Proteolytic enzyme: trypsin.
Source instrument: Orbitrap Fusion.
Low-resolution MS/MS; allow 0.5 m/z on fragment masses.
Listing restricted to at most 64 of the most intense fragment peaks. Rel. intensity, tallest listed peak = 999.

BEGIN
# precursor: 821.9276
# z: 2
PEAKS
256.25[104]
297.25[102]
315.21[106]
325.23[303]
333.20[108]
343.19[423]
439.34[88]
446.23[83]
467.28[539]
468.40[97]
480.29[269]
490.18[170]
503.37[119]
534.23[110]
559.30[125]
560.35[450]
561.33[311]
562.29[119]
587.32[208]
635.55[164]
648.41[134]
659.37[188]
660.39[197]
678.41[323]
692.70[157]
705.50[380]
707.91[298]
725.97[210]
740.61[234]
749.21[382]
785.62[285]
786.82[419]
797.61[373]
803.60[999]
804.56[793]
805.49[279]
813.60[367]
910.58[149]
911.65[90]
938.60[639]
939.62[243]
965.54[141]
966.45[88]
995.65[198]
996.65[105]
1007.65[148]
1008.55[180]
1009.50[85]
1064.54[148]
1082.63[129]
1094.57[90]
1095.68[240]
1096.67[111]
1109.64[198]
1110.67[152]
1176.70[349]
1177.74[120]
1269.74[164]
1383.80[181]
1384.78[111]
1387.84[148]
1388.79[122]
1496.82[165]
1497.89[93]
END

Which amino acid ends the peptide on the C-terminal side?
Lysine (K).

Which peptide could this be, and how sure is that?
* RVPNPNFLGNC[Carbamidomethyl]NIK 99%

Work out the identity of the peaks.
y4 at 534.23; y5 at 648.41; y6 at 705.50; y8 at 965.54; y10 at 1176.70; y12 at 1387.84; b2 at 256.25; b4 at 467.28; b6 at 678.41; b8 at 938.60; b9 at 995.65; b10 at 1109.64; b11 at 1269.74; b11++ at 635.55; b12 at 1383.80; b13 at 1496.82; b13++ at 749.21; b6-H2O at 660.39; a3 at 325.23; a4 at 439.34; a8 at 910.58; b4 iso1 at 468.40; b8 iso1 at 939.62; y8 iso1 at 966.45; b9 iso1 at 996.65; b10 iso1 at 1110.67; y10 iso1 at 1177.74; b12 iso1 at 1384.78; y12 iso1 at 1388.79; b13 iso1 at 1497.89

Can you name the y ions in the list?
y4, y5, y6, y8, y10 and y12.

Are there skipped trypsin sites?
missed=1; after R1.